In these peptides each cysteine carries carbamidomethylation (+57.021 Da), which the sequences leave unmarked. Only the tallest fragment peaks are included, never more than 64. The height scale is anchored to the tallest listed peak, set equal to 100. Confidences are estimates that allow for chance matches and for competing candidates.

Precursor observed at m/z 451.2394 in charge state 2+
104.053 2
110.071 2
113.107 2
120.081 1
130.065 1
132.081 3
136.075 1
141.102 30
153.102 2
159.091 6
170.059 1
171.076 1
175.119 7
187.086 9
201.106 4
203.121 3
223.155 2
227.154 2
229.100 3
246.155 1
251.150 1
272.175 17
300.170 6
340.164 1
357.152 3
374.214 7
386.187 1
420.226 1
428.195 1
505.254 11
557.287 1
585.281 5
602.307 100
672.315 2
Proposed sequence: LWPMQAR (very high, 98%)
Elemental formula: C41H64N12O9S
Intensity explained: 71%
Bonds covered: 5 of 6
Measured neutral mass: 900.464 Da
Order not fixed by the main ion series: L1-W2
Peak identities: 175.119: y1 | 246.155: y2 | 374.214: y3 | 505.254: y4 | 602.307: y5 | 300.170: b2 | 585.281: y5-NH3 | 386.187: y6-NH3++ | 272.175: a2 | 201.106: internal PM-CO | 229.100: internal PM | 428.195: internal PMQA | 104.053: imm(M) | 159.091: imm(W)

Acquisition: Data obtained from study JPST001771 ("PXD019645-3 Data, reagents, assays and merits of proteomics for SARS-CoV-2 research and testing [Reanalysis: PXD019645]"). Experimental condition: material: cells. Digested with trypsin. The instrument was Orbitrap Fusion Lumos.